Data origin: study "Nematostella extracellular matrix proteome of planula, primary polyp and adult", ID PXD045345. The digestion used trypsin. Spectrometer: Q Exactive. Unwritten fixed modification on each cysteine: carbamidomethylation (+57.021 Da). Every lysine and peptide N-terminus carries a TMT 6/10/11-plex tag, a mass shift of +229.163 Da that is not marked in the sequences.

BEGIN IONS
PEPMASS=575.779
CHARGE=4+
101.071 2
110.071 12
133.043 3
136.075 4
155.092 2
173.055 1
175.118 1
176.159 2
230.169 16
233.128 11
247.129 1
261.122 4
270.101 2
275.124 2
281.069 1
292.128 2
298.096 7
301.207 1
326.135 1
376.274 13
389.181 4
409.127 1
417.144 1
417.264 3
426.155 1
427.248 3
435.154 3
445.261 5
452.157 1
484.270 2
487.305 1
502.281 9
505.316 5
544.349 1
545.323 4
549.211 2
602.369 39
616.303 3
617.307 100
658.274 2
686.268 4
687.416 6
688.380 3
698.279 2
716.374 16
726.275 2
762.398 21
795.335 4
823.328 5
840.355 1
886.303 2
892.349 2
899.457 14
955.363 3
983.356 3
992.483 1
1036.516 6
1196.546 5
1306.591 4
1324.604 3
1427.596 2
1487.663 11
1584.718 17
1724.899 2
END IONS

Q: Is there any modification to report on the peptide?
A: No modification to report.

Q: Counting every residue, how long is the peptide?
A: 15 amino acid residues.

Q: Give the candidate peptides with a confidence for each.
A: NTGDVPYQCHHCPEK
Estimated probability: 99%
Next best: n/a

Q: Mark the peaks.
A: 376.27 is y1 | 505.32 is y2 | 602.37 is y3 | 762.40 is y4 | 899.46 is y5 | 1036.52 is y6 | 1196.55 is y7 | 1324.60 is y8 | 1487.66 is y9 | 1584.72 is y10 | 445.26 is b2 | 502.28 is b3 | 617.31 is b4 | 716.37 is b5 | 487.31 is y2-H2O | 1306.59 is y8-H2O | 427.25 is b2-H2O | 484.27 is b3-H2O | 417.26 is a2 | 688.38 is a5 | 173.06 is internal GD | 233.13 is internal PY-CO | 247.13 is internal HH-CO | 261.12 is internal PY | 270.10 is internal CH-CO | 275.12 is internal HH | 292.13 is internal YQ | 298.10 is internal CH | 389.18 is internal PYQ | 426.16 is internal QCH | 435.15 is internal CHH | 452.16 is internal YQC | 549.21 is internal PYQC | 686.27 is internal PYQCH | 823.33 is internal PYQCHH | 101.07 is immonium Q | 110.07 is immonium H | 133.04 is immonium C(cam) | 136.08 is immonium Y | 230.17 is tag ion

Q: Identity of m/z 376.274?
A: m/z 376.274 corresponds to y1, i.e. the last residue (K), charge 1+.

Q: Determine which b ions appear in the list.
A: b2, b3, b4 and b5.

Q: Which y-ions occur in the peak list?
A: y1, y2, y3, y4, y5, y6, y7, y8, y9 and y10.